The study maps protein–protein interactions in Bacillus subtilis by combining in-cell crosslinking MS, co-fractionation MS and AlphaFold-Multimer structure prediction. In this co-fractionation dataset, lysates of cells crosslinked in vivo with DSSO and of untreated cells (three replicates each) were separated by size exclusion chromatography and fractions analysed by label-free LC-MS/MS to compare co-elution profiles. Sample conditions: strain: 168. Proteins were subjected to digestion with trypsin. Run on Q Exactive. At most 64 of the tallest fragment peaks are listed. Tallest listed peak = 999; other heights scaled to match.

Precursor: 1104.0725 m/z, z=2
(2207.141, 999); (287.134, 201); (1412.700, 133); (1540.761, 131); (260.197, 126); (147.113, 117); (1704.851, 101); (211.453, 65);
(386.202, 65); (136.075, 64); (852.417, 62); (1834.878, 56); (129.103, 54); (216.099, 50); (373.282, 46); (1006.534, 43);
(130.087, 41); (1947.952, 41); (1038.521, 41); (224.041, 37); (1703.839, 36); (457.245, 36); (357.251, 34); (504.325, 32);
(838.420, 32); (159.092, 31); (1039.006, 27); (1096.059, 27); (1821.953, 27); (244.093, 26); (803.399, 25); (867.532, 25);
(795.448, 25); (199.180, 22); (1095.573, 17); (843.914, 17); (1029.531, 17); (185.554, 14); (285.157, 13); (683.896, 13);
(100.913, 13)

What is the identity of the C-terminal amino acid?
Lysine, symbol K.

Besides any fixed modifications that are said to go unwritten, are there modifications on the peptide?
No, none to report.

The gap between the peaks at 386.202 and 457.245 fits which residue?
The peaks are 71.043 apart, matching alanine (A) with residue mass 71.037.

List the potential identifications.
#1 TNAVAVEDLREVDQYMLIK | 0.99

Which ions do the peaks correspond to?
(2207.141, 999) precursor+; (287.134, 201) b3+; (1412.700, 133) b13+; (1540.761, 131) b14+; (260.197, 126) y2+; (147.113, 117) y1+; (1704.851, 101) n/a; (211.453, 65) n/a;
(386.202, 65) b4+; (136.075, 64) imm. Y; (852.417, 62) b15++; (1834.878, 56) b16+; (129.103, 54) y1-H2O+; (216.099, 50) b2+; (373.282, 46) y3+; (1006.534, 43) n/a;
(130.087, 41) y1-NH3+; (1947.952, 41) b17+; (1038.521, 41) n/a; (224.041, 37) n/a; (1703.839, 36) b15+; (457.245, 36) b5+; (357.251, 34) n/a; (504.325, 32) y4+;
(838.420, 32) n/a; (159.092, 31) n/a; (1039.006, 27) n/a; (1096.059, 27) n/a; (1821.953, 27) y15+; (244.093, 26) int(DQ); (803.399, 25) n/a; (867.532, 25) n/a;
(795.448, 25) y6+; (199.180, 22) n/a; (1095.573, 17) precursor-NH3++; (843.914, 17) b15-NH3++; (1029.531, 17) n/a; (185.554, 14) n/a; (285.157, 13) int(NAV); (683.896, 13) n/a;
(100.913, 13) n/a

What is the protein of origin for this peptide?
Isoleucine--tRNA ligase (ileS, Q45477), residues 665 to 683.

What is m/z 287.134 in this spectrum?
Ion: b3+. m/z: 287.134. Corresponds to the first 3 residues (TNA), charge 1+.

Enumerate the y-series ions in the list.
y1, y2, y3, y4, y6 and y15.